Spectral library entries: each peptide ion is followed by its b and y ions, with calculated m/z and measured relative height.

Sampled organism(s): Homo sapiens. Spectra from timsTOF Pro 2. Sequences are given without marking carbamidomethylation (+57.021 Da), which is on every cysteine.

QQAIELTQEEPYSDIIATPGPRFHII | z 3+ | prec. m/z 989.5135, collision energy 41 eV
257.124, 61 b2;
391.737, 85 y6^2;
441.246, 73 b4;
468.774, 75 y8^2;
554.817, 56 y10^2;
570.288, 34 b5;
683.372, 24 b6;
784.420, 100 b7;
912.479, 40 b8;
936.541, 27 y8;
963.510, 49 y17^2;
1028.031, 35 y18^2;
1037.589, 42 y9;
1041.521, 41 b9;
1092.060, 64 y19^2;
1108.626, 36 y10;
1142.584, 55 y20^2;
1199.126, 62 y21^2;
1263.647, 57 y22^2;
1320.189, 45 y23^2;
1355.708, 28 y24^2;
1361.677, 41 b24^2

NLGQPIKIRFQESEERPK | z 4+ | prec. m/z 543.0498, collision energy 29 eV
228.134, 16 b2;
265.158, 2 y4^2;
285.156, 23 b3;
329.680, 24 y5^2;
373.196, 28 y6^2;
400.267, 26 y3;
437.717, 29 y7^2;
510.267, 10 b5;
529.309, 28 y4;
575.280, 21 y9^2;
623.351, 65 b6;
648.383, 13 b11^2;
653.331, 20 y10^2;
658.352, 31 y5;
709.873, 48 y11^2;
712.904, 19 b12^2;
745.384, 46 y6;
756.420, 22 b13^2;
773.920, 100 y12^2;
830.462, 36 y13^2;
874.427, 24 y7;
878.989, 96 y14^2;
885.463, 22 b15^2;
943.018, 23 y15^2;
963.513, 23 b16^2;
1028.071, 28 y17^2;
1149.553, 2 y9

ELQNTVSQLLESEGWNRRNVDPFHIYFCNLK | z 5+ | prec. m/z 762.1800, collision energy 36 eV
371.193, 11 b3;
374.240, 19 y3;
485.235, 22 b4;
534.270, 22 y4;
547.776, 23 y8^2;
586.283, 19 b5;
621.310, 21 y9^2;
669.837, 100 y10^2;
681.339, 33 y5;
685.352, 5 b6;
844.402, 45 y6;
957.486, 9 y7;
990.007, 5 y15^2;
992.990, 14 b17^2;
1013.526, 16 b9;
1071.040, 16 b18^2;
1094.545, 11 y8;
1140.068, 15 y17^2;
1338.666, 24 y10;
1341.138, 21 y21^2;
1454.222, 18 y23^2

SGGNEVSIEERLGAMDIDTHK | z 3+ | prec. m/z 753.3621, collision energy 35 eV
316.125, 63 b4;
385.219, 52 y3;
430.203, 58 y7^2;
445.168, 37 b5;
494.232, 58 y9^2;
500.246, 31 y4;
544.236, 93 b6;
579.773, 60 b11^2;
613.330, 44 y5;
628.824, 57 y11^2;
693.346, 36 y12^2;
700.344, 57 b14^2;
728.357, 43 y6;
744.352, 32 b8;
757.867, 67 y13^2;
814.409, 68 y14^2;
857.925, 100 y15^2;
859.398, 33 y7;
873.395, 22 b9;
879.920, 30 b17^2;
907.459, 57 y16^2;
930.435, 33 y8;
971.981, 52 y17^2;
987.456, 45 y9;
1029.002, 66 y18^2;
1056.487, 74 b20^2;
1057.513, 47 y19^2

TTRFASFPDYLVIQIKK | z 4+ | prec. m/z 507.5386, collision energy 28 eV
275.208, 42 y2;
388.292, 36 y3;
502.829, 58 y8^2;
516.350, 46 y4;
560.342, 14 y9^2;
577.309, 8 b5;
608.869, 100 y10^2;
629.434, 23 y5;
664.341, 67 b6;
728.503, 57 y6;
756.398, 35 b13^2;
811.410, 10 b7;
841.587, 23 y7;
1023.489, 21 b9;
1119.677, 17 y9;
1216.730, 41 y10

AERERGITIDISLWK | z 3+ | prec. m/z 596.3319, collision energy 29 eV
333.192, 82 y2;
571.302, 100 b10^2;
671.360, 76 b12^2;
727.902, 92 b13^2;
820.941, 54 b14^2

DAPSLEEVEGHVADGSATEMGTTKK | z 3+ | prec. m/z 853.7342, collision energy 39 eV
371.156, 11 b4;
448.231, 42 y8^2;
483.750, 69 y9^2;
484.240, 69 b5;
555.777, 55 y11^2;
582.762, 45 b11^2;
613.283, 25 b6;
613.290, 5 y12^2;
632.296, 51 b12^2;
665.365, 44 y6;
725.328, 34 b14^2;
742.325, 28 b7;
753.839, 53 b15^2;
766.872, 65 y15^2;
794.408, 36 y7;
795.383, 78 y16^2;
859.904, 77 y17^2;
895.455, 28 y8;
909.439, 29 y18^2;
966.492, 43 y9;
970.436, 34 b9;
973.960, 79 y19^2;
1038.481, 100 y20^2;
1095.023, 69 y21^2;
1110.546, 36 y11;
1138.539, 46 y22^2;
1187.066, 60 y23^2;
1225.573, 39 y12;
1296.610, 28 y13

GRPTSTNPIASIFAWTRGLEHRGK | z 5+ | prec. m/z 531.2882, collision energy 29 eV
412.230, 69 b4;
497.294, 89 y4;
499.262, 56 b5;
655.857, 89 y11^2;
714.353, 100 b7;
729.392, 75 y12^2;
739.421, 31 y6;
785.934, 84 y13^2;
829.450, 91 y14^2;
864.968, 76 y15^2

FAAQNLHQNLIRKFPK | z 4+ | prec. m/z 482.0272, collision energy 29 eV
244.166, 45 y2;
290.150, 36 b3;
391.234, 50 y3;
451.303, 23 y7^2;
508.324, 79 y8^2;
519.329, 35 y4;
569.294, 71 b10^2;
572.353, 56 y9^2;
640.883, 71 y10^2;
675.430, 40 y5;
697.425, 62 y11^2;
754.446, 93 y12^2;
767.934, 52 b13^2;
782.394, 49 b7;
788.514, 50 y6;
818.476, 100 y13^2;
853.994, 73 y14^2;
901.598, 58 y7;
1015.641, 44 y8;
1143.700, 44 y9;
1280.759, 39 y10

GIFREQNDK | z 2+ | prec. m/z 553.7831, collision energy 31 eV
262.140, 20 y2;
376.183, 79 y3;
474.282, 37 b4;
504.241, 36 y4;
603.325, 13 b5;
633.284, 29 y5;
731.383, 48 b6;
789.385, 28 y6;
845.426, 23 b7;
936.453, 44 y7;
960.453, 100 b8